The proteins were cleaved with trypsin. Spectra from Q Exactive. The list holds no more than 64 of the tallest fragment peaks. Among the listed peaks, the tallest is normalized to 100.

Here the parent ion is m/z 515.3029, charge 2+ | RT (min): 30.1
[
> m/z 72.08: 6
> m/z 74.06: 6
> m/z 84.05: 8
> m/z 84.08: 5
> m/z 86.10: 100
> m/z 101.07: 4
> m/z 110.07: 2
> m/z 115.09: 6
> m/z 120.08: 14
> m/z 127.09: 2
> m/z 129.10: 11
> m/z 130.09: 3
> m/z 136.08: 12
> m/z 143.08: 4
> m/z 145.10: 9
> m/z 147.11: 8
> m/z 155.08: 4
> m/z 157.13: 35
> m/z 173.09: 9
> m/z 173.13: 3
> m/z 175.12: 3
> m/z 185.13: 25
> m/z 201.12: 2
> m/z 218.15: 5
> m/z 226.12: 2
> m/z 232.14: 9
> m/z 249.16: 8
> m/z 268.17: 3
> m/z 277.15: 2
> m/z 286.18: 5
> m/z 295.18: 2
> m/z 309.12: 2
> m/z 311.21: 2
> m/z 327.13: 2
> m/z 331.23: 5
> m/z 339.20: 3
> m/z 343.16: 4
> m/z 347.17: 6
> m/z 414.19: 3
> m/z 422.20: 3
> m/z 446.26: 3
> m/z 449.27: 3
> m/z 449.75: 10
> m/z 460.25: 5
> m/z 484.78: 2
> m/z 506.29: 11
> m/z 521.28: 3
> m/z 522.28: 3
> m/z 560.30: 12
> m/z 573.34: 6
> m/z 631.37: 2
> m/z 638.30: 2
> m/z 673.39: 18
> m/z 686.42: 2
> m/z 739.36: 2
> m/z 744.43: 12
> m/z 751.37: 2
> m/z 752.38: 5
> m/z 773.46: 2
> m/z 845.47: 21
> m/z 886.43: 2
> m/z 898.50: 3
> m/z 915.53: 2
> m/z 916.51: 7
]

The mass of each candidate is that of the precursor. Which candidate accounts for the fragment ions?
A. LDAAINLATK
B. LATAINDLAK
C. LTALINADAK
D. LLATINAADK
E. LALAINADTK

B - LATAINDLAK. Matched b and y ions by option: 2 for A, 11 for B, 5 for C, 2 for D and 4 for E.

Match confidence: near certain, 99%
Fragment matches: imm T = 74.06, imm K-NH3 = 84.08, imm L/I = 86.10, y1-H2O = 129.10, y1-NH3 = 130.09, AT-CO internal = 145.10, y1 = 147.11, AT-H2O internal = 155.08, a2 = 157.13, AT internal = 173.09, b2 = 185.13, y2-NH3 = 201.12, y2 = 218.15, b3-H2O = 268.17, b3 = 286.18, y3 = 331.23, b4-H2O = 339.20, IND internal = 343.16, y4 = 446.26, y9-H2O(2+) = 449.75, y5 = 560.30, y6 = 673.39, y7 = 744.43, y8 = 845.47, y9-H2O = 898.50, y9 = 916.51
Another precursor seems to contribute: QGASLLIDGR (2+, m/z 515.29): y1 = 175.12, y2 = 232.14, y3 = 347.17, y4 = 460.25, y5 = 573.34, y6 = 686.42, y7 = 773.46